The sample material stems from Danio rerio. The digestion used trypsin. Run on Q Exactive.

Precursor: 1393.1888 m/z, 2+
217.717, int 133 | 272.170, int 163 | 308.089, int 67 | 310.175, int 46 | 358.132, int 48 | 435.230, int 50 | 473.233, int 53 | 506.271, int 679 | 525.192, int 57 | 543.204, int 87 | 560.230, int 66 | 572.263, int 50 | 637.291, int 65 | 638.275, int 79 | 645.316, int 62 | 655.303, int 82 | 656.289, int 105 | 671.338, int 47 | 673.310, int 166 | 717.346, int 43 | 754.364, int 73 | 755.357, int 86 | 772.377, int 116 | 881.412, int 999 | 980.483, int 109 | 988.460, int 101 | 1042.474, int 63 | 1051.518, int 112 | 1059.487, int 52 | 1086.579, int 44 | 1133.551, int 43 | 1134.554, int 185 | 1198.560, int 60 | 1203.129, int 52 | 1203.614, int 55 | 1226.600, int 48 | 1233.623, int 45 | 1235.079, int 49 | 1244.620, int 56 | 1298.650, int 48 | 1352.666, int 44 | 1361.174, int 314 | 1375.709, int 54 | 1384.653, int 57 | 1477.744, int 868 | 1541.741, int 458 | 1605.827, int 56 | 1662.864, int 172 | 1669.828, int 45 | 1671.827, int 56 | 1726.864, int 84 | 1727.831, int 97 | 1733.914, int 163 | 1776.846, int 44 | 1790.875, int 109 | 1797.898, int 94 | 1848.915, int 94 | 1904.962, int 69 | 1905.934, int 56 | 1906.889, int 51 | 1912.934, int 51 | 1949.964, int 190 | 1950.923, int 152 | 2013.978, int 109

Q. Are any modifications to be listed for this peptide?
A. Yes, modified as follows: oxidation on M16.

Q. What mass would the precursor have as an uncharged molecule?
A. 2784.363 Da, where the mass equals 2 times (m/z − 1.00728).

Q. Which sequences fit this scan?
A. TTDQNLVTDAGKPFVM[Oxidation]AVPYDAYPR
Assignment confidence: good
Other candidates: none found

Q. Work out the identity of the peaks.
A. 272.170: y2, 435.230: y3, 506.271: y4, 881.412: y7, 980.483: y8, 1051.518: y9, 1198.560: y10, 1541.741: y13, 1669.828: y14, 1726.864: y15, 1797.898: y16, 1912.934: y17, 2013.978: y18, 560.230: b5, 673.310: b6, 772.377: b7, 988.460: b9, 1059.487: b10, 1244.620: b12, 671.338: b13(2+), 1904.962: b18, 1134.554: y10-CH4SO, 1233.623: y11-CH4SO, 1477.744: y13-CH4SO, 1662.864: y15-CH4SO, 1848.915: y17-CH4SO, 1949.964: y18-CH4SO, 543.204: b5-NH3, 655.303: b6-H2O, 656.289: b6-NH3, 754.364: b7-H2O, 755.357: b7-NH3, 1042.474: b10-NH3, 1226.600: b12-H2O, 645.316: a6, 1361.174: precursor-CH4SO(2+), 1384.653: precursor-NH3(2+), 358.132: int(DQN)

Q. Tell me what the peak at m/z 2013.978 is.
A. m/z 2013.978 corresponds to y18, i.e. the last 18 residues (TDAGKPFVMAVPYDAYPR), charge 1+.